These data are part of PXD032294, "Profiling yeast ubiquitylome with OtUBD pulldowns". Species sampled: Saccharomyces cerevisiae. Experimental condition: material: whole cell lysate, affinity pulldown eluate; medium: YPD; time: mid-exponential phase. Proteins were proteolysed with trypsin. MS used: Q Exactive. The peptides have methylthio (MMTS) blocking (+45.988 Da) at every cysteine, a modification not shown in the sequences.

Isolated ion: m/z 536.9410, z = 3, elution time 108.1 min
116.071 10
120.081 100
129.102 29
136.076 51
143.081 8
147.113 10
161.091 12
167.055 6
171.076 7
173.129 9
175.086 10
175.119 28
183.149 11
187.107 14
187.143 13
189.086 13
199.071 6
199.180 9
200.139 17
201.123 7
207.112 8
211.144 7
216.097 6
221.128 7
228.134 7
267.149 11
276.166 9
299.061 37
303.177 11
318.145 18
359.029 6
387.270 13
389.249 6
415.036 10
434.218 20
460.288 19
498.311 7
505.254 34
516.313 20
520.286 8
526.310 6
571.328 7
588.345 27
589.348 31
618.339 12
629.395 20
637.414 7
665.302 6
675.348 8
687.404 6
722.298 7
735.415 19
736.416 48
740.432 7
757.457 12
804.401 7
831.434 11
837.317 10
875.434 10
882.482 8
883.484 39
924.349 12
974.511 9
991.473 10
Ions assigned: Y immonium (136.076), y1+ (175.119), y3+ (303.177), y4+ (434.218), y5+ (505.254), y6+ (618.339), y8+ (804.401), b9+ (991.473)
Likeliest peptide: YKDIGDLGEIAMGAR - firm
PTMs: none
Mass error: +2.1 ppm
Bond coverage: 6 of 14
Protein match: DNA ligase 1 (CDC9, P04819)
Position in protein: 233-247
Protein's organism: Saccharomyces cerevisiae
Precursor neutral mass: 1607.801 Da